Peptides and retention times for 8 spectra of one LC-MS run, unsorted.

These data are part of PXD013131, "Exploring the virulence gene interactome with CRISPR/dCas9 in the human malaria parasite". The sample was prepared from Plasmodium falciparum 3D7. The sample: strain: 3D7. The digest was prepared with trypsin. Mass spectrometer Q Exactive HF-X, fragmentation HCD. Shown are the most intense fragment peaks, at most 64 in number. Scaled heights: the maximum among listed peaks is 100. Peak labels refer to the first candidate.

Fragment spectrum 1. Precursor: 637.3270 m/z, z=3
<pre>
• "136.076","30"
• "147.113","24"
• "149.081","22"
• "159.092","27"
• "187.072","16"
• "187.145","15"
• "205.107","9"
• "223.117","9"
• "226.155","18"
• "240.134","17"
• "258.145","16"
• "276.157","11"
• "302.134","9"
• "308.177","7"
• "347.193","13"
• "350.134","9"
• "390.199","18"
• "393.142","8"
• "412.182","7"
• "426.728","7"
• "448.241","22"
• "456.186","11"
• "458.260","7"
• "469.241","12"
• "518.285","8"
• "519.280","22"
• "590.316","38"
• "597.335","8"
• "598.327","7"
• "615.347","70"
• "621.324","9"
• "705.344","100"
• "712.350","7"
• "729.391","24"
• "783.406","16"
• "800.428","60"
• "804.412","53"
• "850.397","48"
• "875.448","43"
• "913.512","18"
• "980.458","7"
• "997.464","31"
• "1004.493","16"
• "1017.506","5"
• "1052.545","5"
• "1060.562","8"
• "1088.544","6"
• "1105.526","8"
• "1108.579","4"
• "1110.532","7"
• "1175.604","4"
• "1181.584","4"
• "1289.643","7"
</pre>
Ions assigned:
- imm(Y), 136.076
- y1, 147.113
- internal PK, 226.155
- b2-H2O, 240.134
- b2, 258.145
- y2, 276.157
- y5^2, 308.177
- y3, 390.199
- internal YND, 393.142
- b4, 458.260
- internal PKNE, 469.241
- y5-H2O, 597.335
- y5-NH3, 598.327
- y5, 615.347
- b5, 621.324
- y6, 729.391
- y13^2, 783.406
- y7, 800.428
- b7, 850.397
- y8, 913.512
- b8, 997.464
- y10, 1175.604
- b10, 1181.584
- y11, 1289.643
Candidate sequences:
1) KESLYNDFIANPKNEK (prob. 99%)
Eluted at 38.7 min

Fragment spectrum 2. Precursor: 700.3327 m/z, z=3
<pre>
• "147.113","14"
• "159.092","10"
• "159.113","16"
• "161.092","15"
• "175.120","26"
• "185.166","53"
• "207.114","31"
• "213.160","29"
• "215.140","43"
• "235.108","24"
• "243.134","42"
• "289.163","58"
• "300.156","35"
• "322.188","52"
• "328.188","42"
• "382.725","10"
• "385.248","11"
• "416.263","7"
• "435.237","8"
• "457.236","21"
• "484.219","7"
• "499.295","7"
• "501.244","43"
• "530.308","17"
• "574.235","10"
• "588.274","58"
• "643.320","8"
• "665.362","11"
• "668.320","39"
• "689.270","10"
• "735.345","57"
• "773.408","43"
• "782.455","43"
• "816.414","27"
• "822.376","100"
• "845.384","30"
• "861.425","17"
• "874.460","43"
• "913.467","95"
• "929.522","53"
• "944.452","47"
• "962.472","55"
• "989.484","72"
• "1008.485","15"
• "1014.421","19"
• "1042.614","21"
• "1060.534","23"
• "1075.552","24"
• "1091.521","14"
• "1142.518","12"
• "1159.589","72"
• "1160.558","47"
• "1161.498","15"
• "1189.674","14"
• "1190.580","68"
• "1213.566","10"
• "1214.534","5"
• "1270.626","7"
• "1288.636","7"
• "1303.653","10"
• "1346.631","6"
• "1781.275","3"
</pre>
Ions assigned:
- y1, 175.120
- a2, 207.114
- b2, 235.108
- y2, 289.163
- y4-NH3, 484.219
- y4, 501.244
- y5, 588.274
- b6, 643.320
- y6, 735.345
- y7, 822.376
- b8, 845.384
- b9, 944.452
- y9, 1008.485
- b10, 1091.521
- b13-H2O, 1346.631
Candidate sequences:
1) SFIGHTSDVFSVSFSPDNR (prob. 99%)
Eluted at 69.1 min

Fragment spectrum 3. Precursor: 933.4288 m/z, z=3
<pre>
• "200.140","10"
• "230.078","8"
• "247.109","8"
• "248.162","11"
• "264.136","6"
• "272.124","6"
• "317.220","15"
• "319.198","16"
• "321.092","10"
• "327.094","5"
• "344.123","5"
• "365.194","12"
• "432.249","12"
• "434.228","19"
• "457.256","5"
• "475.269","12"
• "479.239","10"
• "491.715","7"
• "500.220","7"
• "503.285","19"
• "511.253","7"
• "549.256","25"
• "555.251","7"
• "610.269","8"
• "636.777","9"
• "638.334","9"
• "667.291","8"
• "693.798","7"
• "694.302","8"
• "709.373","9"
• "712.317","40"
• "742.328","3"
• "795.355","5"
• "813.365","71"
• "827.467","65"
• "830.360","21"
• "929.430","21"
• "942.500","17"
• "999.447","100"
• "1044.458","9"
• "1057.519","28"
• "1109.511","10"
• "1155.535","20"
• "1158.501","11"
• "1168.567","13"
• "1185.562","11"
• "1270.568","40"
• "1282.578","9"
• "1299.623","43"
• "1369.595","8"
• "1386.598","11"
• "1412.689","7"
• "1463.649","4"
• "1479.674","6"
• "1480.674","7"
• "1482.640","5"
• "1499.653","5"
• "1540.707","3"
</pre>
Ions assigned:
- a2, 200.140
- internal DN, 230.078
- y3, 317.220
- internal DNN, 344.123
- b3, 365.194
- y4, 432.249
- b4, 479.239
- y5, 503.285
- internal PNLAD, 511.253
- b5, 610.269
- b11^2, 636.777
- b6, 667.291
- b12^2, 693.798
- b12^2 M+1, 694.302
- y8, 827.467
- b7, 830.360
- b8, 929.430
- y9, 942.500
- b9, 1044.458
- y10, 1057.519
- b10, 1158.501
- y11-NH3, 1168.567
- y11, 1185.562
- y12-NH3, 1282.578
- y12, 1299.623
- b12, 1386.598
- y13, 1412.689
- b13-NH3, 1482.640
- b13, 1499.653
Candidate sequences:
1) NIHNMGYVDNNNINQDDPNLADGLK (prob. 99%)
Eluted at 56.6 min

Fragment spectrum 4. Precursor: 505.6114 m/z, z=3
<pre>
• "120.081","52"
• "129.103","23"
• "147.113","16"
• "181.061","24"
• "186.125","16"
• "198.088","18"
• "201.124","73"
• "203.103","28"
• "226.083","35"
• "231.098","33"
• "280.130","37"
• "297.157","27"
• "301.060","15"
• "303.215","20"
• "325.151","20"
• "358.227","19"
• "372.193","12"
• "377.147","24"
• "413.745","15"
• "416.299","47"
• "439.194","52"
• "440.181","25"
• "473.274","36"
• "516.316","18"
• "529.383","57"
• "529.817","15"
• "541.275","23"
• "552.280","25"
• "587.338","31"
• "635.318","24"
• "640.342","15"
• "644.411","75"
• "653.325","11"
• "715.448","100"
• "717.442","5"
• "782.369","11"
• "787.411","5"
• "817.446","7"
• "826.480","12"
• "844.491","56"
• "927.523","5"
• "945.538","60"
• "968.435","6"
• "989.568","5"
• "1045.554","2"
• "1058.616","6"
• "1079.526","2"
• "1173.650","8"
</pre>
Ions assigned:
- y1-H2O, 129.103
- y1, 147.113
- internal TE-CO, 203.103
- b2-NH3, 226.083
- internal TE, 231.098
- y2, 303.215
- b3-NH3, 325.151
- y6^2, 358.227
- y7-H2O^2, 413.745
- y3, 416.299
- b4-H2O, 439.194
- b4-NH3, 440.181
- y8^2, 473.274
- y4, 529.383
- y9^2, 529.817
- b5-H2O, 552.280
- y5, 644.411
- b6-H2O, 653.325
- y6, 715.448
- b7-H2O, 782.369
- y7-H2O, 826.480
- y7, 844.491
- y8-H2O, 927.523
- y8, 945.538
- b9-H2O, 968.435
- y9, 1058.616
- y10, 1173.650
Candidate sequences:
1) QNVDITEADIIRK (prob. 99%)
Eluted at 46.9 min

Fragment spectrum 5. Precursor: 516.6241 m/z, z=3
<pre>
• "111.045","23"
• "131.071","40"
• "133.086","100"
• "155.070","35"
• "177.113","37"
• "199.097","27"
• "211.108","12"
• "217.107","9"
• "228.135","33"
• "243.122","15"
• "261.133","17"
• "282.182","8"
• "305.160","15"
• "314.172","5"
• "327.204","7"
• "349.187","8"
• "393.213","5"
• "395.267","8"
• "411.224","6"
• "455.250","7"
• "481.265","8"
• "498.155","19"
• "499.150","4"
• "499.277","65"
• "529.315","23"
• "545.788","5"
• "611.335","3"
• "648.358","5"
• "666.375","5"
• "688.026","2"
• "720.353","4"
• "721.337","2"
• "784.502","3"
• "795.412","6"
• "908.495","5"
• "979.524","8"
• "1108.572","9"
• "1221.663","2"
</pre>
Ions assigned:
- b2-NH3, 211.108
- b2, 228.135
- internal IEA, 314.172
- b3, 327.204
- y8-H2O^2, 481.265
- y4, 529.315
- y9-H2O^2, 545.788
- y10^2, 611.335
- y5, 666.375
- y6, 795.412
- y7, 908.495
- y8, 979.524
- y9, 1108.572
- y10, 1221.663
Candidate sequences:
1) LNVIEAIEHPWVK (prob. 99%)
Eluted at 74.1 min

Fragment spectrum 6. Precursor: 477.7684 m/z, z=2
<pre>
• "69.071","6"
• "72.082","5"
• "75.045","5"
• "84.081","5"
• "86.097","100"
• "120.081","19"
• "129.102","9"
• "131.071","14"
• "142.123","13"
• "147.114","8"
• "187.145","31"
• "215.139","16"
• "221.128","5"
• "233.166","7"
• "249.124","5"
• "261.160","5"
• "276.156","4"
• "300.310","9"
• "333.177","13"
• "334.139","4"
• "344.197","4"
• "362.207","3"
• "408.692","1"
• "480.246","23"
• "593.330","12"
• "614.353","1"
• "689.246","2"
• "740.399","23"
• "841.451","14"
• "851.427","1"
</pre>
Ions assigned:
- imm(K-NH3), 84.081
- imm(L/I), 86.097
- imm(F), 120.081
- y1-H2O, 129.102
- y1, 147.114
- a2, 187.145
- b2, 215.139
- internal TF-CO, 221.128
- internal FI-CO, 233.166
- internal TF, 249.124
- internal FI, 261.160
- y2, 276.156
- y3, 333.177
- internal FGE, 334.139
- b3-H2O, 344.197
- b3, 362.207
- y4, 480.246
- y5, 593.330
- y6, 740.399
- y7, 841.451
Candidate sequences:
1) ITFIFGEK (prob. 99%)
Eluted at 62.0 min

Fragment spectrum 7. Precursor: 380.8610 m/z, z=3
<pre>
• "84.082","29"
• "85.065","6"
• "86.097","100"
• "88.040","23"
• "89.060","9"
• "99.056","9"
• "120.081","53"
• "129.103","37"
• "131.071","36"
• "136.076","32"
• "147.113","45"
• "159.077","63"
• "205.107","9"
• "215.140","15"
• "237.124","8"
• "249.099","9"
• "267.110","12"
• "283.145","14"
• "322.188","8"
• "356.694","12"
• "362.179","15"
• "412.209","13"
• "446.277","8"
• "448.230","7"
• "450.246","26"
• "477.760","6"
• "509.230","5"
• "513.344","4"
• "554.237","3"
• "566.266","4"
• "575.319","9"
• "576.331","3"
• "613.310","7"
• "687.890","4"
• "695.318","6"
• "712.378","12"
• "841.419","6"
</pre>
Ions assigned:
- imm(K-NH3), 84.082
- imm(L/I), 86.097
- a1, 88.040
- y1-H2O, 129.103
- y1, 147.113
- a2, 159.077
- internal EH-H2O, 249.099
- internal EH, 267.110
- y5^2, 356.694
- y6-H2O^2, 412.209
- y3, 446.277
- y7^2, 477.760
- b5, 566.266
- y4, 575.319
- y5, 712.378
- y6, 841.419
Candidate sequences:
1) DALEHEWIK (prob. 99%)
Eluted at 43.9 min

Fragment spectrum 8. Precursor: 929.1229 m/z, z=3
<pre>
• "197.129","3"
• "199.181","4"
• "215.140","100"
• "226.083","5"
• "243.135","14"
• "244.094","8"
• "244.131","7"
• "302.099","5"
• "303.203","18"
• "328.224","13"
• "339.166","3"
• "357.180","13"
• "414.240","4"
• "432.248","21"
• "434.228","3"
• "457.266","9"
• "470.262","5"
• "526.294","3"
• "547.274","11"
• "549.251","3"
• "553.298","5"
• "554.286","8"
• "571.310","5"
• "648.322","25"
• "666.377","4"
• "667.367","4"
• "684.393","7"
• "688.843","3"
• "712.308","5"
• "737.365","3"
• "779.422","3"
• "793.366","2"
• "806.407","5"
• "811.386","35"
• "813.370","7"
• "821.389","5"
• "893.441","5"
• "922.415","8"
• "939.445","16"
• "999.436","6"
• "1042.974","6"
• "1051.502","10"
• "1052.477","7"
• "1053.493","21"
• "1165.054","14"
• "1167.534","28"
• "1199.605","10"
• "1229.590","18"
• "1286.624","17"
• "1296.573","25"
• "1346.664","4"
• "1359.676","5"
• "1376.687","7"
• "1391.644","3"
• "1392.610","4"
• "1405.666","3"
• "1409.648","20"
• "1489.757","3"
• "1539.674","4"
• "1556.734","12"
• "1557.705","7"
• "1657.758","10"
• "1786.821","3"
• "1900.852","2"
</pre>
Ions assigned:
- b2-H2O, 197.129
- b2, 215.140
- internal EN-H2O, 226.083
- internal IE, 243.135
- internal EN, 244.094
- internal DK, 244.131
- internal DEG, 302.099
- y3, 303.203
- b3, 328.224
- internal IEN-H2O, 339.166
- internal IEN, 357.180
- y4-H2O, 414.240
- y4, 432.248
- b4, 457.266
- internal LIEN, 470.262
- y5, 547.274
- b5-H2O, 553.298
- b5-NH3, 554.286
- b5, 571.310
- y6, 648.322
- b6-H2O, 666.377
- b6-NH3, 667.367
- b6, 684.393
- y7-H2O, 793.366
- y7, 811.386
- y15^2, 893.441
- y8-NH3, 922.415
- y8, 939.445
- y18-NH3^2, 1042.974
- y18^2, 1051.502
- y9, 1053.493
- y20^2, 1165.054
- y10, 1167.534
- y21^2, 1229.590
- y11, 1296.573
- b12-NH3, 1359.676
- y12-H2O, 1391.644
- y12, 1409.648
- y13, 1556.734
- y14, 1657.758
Candidate sequences:
1) TLIENLNSDKTFLENNQYTDEGVK (prob. 99%)
Eluted at 67.1 min